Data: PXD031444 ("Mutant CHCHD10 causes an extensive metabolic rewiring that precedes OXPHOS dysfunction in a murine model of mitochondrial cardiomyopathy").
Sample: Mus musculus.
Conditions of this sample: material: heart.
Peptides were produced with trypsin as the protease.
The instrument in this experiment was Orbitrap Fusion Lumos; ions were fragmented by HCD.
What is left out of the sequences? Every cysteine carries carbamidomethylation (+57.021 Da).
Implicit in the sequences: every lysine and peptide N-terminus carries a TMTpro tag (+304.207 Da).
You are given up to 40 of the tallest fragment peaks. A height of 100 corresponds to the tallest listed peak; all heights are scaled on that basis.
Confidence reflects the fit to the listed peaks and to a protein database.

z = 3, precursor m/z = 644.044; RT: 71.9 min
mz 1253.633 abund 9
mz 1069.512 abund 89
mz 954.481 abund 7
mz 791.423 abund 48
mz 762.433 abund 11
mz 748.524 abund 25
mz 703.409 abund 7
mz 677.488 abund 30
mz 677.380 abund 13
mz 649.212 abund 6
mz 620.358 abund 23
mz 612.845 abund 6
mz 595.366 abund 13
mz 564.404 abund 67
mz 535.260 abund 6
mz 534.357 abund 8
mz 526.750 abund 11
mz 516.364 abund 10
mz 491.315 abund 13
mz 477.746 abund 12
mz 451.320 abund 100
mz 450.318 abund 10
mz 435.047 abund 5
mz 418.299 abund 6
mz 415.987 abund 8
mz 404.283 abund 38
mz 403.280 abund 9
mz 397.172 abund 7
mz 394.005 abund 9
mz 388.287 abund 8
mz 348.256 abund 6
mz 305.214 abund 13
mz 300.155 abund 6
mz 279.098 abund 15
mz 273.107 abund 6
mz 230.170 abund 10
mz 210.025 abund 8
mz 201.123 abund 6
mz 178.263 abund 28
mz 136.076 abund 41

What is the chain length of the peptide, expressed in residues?
12 residues long.

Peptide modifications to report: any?
No reportable modification.

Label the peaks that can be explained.
immonium Y (136.076) | internal YD (279.098) | internal DIA (300.155) | cleaved tag (305.214) | b1 (404.283) | y1 (451.320) | b2 (491.315) | y2 (564.404) | b3 (620.358) | b4 (677.380) | y3 (677.488) | y4 (748.524) | b5 (791.423) | b6 (954.481) | b7 (1069.512) | b9 (1253.633)

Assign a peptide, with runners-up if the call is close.
VSEGNYDIALIK
Conf.: secure, 99%

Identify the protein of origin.
Plasma kallikrein (Klkb1, P26262), residues 477 to 488.

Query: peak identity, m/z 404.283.
Peak m/z 404.283 -> b1: the first residue (V), charge 1+.

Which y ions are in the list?
y1, y2, y3 and y4.